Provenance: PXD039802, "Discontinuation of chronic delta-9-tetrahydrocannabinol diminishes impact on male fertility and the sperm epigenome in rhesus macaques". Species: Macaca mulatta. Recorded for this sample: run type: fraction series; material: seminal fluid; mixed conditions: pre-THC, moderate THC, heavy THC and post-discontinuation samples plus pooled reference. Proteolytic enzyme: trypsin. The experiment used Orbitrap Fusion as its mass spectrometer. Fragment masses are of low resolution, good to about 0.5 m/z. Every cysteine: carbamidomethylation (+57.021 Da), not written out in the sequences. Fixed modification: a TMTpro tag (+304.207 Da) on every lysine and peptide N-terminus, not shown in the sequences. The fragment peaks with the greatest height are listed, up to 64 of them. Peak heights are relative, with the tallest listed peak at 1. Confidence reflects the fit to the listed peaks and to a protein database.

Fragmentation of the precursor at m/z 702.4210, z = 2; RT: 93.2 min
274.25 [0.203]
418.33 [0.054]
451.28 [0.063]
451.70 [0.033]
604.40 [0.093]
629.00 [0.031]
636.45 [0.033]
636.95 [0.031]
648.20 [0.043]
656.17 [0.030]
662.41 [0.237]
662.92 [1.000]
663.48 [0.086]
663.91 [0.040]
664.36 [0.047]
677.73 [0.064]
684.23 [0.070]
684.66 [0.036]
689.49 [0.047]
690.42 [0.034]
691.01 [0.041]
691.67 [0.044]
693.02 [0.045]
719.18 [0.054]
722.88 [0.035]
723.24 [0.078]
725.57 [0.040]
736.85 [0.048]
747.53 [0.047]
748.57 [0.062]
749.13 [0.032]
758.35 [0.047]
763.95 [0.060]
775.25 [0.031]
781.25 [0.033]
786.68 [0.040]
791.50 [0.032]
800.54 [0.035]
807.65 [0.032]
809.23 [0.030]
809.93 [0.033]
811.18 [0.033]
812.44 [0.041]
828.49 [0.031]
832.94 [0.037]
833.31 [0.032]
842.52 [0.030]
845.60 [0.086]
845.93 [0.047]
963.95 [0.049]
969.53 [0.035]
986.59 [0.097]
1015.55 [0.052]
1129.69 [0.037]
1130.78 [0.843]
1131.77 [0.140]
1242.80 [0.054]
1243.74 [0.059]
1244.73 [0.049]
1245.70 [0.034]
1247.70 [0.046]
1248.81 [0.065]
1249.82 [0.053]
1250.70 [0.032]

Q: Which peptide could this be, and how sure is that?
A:
1. LWLQGIDVR	highly likely, 95%

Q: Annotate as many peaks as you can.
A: 274.25 y2 +VR; 800.54 y7; 986.59 y8 +W; 418.33 b1 +L; 604.40 b2 +W; 845.60 b4 +LQ; 1130.78 b7 +GID; 969.53 y8-NH3; 828.49 b4-NH3; 689.49 a3; 1131.77 b7 iso1

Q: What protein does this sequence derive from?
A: protein-tyrosine-phosphatase (PTPRM, A0A1D5R8L1), residues 218 to 226 (not unique: other genes encoding it, 1).

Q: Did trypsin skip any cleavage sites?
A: Missed sites: 0.

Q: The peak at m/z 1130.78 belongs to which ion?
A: At m/z 1130.78: b7, corresponding to the first 7 residues (LWLQGID), charge 1+.

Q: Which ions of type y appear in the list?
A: y2, y7 and y8.